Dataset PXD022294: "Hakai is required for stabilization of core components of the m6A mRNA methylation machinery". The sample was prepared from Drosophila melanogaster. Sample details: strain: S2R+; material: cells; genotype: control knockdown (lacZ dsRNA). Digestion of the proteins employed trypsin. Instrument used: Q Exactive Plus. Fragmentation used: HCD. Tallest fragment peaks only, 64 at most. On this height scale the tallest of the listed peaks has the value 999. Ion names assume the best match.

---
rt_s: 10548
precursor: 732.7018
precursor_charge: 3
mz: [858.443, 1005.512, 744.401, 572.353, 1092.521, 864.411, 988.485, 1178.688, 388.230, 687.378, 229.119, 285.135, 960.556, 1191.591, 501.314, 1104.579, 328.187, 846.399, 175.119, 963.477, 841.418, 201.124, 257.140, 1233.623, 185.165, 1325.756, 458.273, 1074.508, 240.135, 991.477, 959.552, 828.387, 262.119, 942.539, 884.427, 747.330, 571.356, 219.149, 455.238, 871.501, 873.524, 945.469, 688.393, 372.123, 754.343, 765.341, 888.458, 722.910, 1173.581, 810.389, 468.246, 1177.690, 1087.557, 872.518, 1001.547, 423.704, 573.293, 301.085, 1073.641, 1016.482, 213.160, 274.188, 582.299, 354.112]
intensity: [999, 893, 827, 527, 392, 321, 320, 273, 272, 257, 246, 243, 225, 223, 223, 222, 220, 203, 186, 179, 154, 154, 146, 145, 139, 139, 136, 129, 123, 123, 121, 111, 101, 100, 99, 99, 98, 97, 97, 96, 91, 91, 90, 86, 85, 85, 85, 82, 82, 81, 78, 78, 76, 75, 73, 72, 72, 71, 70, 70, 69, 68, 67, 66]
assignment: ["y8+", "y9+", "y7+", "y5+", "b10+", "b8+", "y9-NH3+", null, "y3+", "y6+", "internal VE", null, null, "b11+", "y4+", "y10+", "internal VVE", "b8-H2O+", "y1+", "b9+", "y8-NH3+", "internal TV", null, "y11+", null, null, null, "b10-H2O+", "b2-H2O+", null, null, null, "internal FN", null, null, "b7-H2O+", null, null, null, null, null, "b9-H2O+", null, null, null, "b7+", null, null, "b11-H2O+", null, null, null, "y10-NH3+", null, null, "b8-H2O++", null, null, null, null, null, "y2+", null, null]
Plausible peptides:
#1 EKDFSGTVVEVFNGDAINVR | 99%
PTMs: none
Precursor mass error: -1.0 ppm
Bond coverage: 13 of 19
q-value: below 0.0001
Residues whose order the peaks leave open: E1-T7